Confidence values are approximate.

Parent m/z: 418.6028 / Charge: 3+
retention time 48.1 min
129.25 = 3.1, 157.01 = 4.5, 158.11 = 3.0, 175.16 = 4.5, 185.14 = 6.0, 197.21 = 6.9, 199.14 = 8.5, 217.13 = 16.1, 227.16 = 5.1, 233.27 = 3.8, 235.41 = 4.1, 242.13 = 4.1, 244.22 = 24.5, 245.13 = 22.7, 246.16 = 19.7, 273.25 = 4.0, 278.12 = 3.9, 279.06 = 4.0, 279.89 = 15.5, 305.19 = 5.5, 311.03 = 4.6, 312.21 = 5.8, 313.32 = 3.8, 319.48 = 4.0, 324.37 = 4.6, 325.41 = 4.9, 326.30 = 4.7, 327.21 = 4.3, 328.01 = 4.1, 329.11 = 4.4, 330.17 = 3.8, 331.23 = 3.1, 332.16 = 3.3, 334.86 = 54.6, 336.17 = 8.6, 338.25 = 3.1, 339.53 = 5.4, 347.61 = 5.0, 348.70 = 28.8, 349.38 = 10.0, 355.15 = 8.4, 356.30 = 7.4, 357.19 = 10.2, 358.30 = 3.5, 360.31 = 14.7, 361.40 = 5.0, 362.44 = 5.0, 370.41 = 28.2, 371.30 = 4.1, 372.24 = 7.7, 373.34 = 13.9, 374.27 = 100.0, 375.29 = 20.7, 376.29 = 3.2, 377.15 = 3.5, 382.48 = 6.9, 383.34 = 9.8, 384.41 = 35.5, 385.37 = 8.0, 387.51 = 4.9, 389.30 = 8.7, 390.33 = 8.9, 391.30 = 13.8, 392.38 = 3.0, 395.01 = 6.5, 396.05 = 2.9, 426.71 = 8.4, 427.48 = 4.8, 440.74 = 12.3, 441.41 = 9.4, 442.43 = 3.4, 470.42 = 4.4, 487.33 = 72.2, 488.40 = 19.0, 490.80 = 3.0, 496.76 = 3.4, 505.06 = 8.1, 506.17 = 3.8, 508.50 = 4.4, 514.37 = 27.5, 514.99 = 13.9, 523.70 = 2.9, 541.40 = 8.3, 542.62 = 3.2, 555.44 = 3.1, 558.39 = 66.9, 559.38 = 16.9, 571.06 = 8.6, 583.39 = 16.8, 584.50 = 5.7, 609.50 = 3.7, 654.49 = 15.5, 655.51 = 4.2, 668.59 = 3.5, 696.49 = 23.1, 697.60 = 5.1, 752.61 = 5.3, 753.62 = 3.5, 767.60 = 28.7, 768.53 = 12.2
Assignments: y1 +R 175.16 | y2 +A 246.16 | y3 +Q 374.27 | y4 +L 487.33 | y4++ 244.22 | y5 +A 558.39 | y5++ 279.89 | y6++ +L 336.17 | y9++ +KEV 514.37 | y10++ +L 571.06 | b2 +LL 227.16 | b5 +KEV 583.39 | b6 +L 696.49 | b6++ 348.70 | b7 +A 767.60 | b7++ 384.41 | b8++ +L 440.74 | b9++ +Q 505.06 | y3-NH3 357.19 | a2 199.14 | y3-NH3 13C 358.30 | y3 13C 375.29 | y4 13C 488.40 | y5 13C 559.38 | b5 13C 584.50 | b6 13C 697.60 | b7 13C 768.53
Sequence: LLKEVLALQAR
Posterior probability: 0.99
Also possible: none found
PTMs: none | Formula: C57H104N16O15 | Theoretical neutral mass: 1252.7867 Da | Intensity explained: 54% | Backbone bonds with an ion: 8 of 10 | Protein match: Uncharacterized protein (TCDM_07495, V5DAE9) | Residues: 340-350 | Protein's organism: Trypanosoma cruzi | Precursor neutral mass: 1252.787 Da | Stretches of unproven order: K3-V5

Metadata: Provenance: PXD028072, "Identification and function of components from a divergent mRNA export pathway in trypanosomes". Sample from Trypanosoma cruzi Dm28c. Sample conditions: strain: Dm28c; genotype: wild type. Cleaved with trypsin. For these measurements the instrument was LTQ Orbitrap XL ETD. The fragment scans are low resolution (about ±0.5 m/z).